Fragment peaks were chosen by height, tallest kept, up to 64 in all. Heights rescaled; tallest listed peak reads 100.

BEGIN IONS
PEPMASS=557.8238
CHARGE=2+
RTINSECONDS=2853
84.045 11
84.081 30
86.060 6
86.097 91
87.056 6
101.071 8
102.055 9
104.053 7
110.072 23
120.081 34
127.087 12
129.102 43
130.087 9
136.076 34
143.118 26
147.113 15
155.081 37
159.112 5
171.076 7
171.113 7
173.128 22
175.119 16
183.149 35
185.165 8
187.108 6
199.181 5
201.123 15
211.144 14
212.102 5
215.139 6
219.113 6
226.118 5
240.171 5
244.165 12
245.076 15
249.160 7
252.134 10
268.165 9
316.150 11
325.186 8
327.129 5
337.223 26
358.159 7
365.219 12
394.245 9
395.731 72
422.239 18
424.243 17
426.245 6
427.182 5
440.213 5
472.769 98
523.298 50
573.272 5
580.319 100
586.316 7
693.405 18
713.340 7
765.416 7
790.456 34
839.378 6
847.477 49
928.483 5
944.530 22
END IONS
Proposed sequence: GLPGPIGPPGPR, 0.75 or GIPGPIGPPGPR, 0.25
Precursor neutral mass: 1113.633 Da
What each peak is for the first candidate: 580.319 y6 | 472.769 y10++ | 86.097 immonium L/I | 395.731 y8++ | 523.298 y5 | 847.477 y9 | 155.081 int PG | 183.149 int LP-CO | 790.456 y8 | 143.118 a2 | 944.530 y10 | 422.239 b5 | 693.405 y7 | 424.243 y9++ | 175.119 y1 | 211.144 int LP | 365.219 int LPGP | 127.087 int PG-CO | 252.134 int PGP | 394.245 a5 | 268.165 b3 | 325.186 b4 | 171.113 b2 | 426.245 y4 | 240.171 a3

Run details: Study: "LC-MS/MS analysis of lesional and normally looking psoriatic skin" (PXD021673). In terms of species, the sample is from Homo sapiens. Sample details: material: healthy skin; clinical group: healthy volunteer. Proteins were digested with trypsin. Acquired on Q Exactive with HCD.